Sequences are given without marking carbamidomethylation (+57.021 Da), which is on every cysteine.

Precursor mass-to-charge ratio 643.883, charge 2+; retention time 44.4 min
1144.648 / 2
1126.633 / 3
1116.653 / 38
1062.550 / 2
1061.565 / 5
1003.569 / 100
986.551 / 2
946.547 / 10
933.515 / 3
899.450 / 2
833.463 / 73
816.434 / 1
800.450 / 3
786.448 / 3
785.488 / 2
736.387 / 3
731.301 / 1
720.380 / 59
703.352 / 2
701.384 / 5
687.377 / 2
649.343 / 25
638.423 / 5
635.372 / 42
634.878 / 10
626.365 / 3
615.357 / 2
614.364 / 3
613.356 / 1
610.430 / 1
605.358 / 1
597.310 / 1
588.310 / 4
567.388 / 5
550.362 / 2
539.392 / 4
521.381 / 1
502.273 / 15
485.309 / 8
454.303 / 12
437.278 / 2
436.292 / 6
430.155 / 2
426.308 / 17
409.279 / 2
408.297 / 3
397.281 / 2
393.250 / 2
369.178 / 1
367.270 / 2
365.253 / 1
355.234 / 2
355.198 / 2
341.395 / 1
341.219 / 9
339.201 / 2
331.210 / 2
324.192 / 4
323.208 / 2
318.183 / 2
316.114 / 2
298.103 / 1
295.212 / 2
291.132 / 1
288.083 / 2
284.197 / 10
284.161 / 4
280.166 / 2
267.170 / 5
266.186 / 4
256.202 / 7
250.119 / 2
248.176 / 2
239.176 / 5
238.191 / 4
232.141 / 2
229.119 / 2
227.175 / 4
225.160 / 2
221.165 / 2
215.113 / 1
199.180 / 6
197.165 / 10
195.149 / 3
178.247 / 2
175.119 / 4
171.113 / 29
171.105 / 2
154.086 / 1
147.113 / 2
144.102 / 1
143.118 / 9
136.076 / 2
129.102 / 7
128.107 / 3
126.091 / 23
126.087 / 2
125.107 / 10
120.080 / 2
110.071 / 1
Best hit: [Acetyl]-KLGILAFGNVGR
Estimated confidence: 0.90
Other contenders: none in contention
PTMs: acetylation on the N-terminus
Monoisotopic mass: 1285.7507 Da
Intensity explained: 75%
Fragment ions: y1 175.119 | y2 232.141 | y3 331.210 | y5 502.273 | y6 649.343 | y7 720.380 | y8 833.463 | y9 946.547 | y10 1003.569 | y11 1116.653 | b1 171.113 | b2 284.197 | b3 341.219 | b4 454.303 | b5 567.388 | b6 638.423 | b7 785.488 | b7++ 393.250 | y2-NH3 215.113 | y7-NH3 703.352 | y8-NH3 816.434 | y10-NH3 986.551 | b2-H2O 266.186 | b2-NH3 267.170 | b3-H2O 323.208 | b3-NH3 324.192 | b4-H2O 436.292 | b4-NH3 437.278 | b5-NH3 550.362 | a1 143.118 | a2 256.202 | a4 426.308 | a5 539.392 | a6 610.430 | p-H2O++ 634.878 | p-NH3++ 635.372 | internal IL-CO 199.180 | internal IL 227.175 | internal GILA 355.234 | internal LGIL 397.281 | Imm-F 120.080

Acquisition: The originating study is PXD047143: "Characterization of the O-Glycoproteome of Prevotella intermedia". Sample source (organism): Prevotella intermedia ATCC 25611 = DSM 20706. Sample details: strain: ATCC 25611. Enzyme: trypsin. Note that the instrument was Orbitrap Fusion Lumos.